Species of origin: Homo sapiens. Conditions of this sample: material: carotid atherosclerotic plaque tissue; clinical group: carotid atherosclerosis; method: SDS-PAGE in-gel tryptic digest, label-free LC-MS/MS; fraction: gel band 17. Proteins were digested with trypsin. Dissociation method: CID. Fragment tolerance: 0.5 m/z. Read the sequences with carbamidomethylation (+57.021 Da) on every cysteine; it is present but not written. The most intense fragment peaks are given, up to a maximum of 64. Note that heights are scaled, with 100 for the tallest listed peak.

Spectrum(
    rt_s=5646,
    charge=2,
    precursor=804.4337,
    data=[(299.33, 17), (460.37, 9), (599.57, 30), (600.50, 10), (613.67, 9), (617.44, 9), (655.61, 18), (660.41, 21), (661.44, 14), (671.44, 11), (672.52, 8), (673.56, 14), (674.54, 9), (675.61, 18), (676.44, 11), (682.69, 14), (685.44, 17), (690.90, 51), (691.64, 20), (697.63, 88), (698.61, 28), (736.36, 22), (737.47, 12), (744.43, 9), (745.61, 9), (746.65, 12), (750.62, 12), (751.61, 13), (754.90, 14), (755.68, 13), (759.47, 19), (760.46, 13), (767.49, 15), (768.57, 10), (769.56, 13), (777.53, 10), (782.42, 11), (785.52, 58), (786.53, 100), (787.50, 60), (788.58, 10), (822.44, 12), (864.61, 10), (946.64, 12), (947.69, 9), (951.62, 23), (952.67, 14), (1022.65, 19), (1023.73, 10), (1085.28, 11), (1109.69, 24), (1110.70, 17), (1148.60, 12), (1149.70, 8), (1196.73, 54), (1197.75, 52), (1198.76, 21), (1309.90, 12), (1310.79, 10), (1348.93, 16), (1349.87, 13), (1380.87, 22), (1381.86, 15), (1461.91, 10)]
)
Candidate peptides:
* VQALSSASKFEAELK (near certain)
PTMs: none; Calculated mass: 1606.8566 Da; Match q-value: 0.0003; Residues the ladder does not order: V1-Q2, F10-E11, A12-L14
What each peak is:
  299.33 b3
  460.37 y4
  655.61 y12 2+
  690.90 y13 2+
  736.36 y6
  737.47 y6 iso1
  744.43 b8
  864.61 y7
  951.62 y8
  952.67 y8 iso1
  1022.65 y9
  1023.73 y9 iso1
  1109.69 y10
  1110.70 y10 iso1
  1148.60 b11
  1149.70 b11 iso1
  1196.73 y11
  1309.90 y12
  1310.79 y12 iso1
  1380.87 y13
  1381.86 y13 iso1
  1461.91 b14